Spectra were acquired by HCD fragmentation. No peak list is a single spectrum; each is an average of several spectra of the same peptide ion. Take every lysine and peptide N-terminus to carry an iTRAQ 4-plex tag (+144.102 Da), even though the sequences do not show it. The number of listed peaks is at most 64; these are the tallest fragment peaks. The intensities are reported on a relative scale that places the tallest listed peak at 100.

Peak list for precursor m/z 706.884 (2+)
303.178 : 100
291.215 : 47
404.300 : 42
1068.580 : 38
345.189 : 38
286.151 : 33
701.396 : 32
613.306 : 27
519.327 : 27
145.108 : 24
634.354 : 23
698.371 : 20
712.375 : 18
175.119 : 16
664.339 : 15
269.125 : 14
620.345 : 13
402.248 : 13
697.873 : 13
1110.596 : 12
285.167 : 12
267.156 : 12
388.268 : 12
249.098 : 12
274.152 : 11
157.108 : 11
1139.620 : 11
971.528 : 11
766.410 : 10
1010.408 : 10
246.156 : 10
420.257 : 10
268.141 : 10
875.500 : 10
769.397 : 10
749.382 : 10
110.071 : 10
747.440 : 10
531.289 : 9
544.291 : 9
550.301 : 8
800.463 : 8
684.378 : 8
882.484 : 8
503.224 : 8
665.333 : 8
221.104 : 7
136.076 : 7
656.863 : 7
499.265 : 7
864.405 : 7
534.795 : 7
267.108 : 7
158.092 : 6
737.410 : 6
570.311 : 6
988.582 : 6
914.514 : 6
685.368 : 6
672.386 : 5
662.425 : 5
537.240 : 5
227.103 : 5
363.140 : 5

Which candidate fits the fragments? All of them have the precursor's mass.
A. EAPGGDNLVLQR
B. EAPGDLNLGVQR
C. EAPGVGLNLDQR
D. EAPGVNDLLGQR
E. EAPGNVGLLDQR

Option E: EAPGNVGLLDQR. In terms of matched b and y ions, the counts are 12 for A, 13 for B, 14 for C, 14 for D and 19 for E.

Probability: 0.99
Fragment ions:
175.119: y1
303.178: y2
531.289: y4
701.396: y6
800.463: y7
914.514: y8
971.528: y9
1068.580: y10
534.795: y10^2
1139.620: y11
570.311: y11^2
274.152: b1
345.189: b2
499.265: b4
613.306: b5
712.375: b6
769.397: b7
882.484: b8
1110.596: b10
157.108: y1-18
158.092: y1-17
285.167: y2-18
286.151: y2-17
246.156: a1
684.378: a6
697.873: precursor-18^2
698.371: precursor-17^2
269.125: int(PGN)
145.108: cleaved tag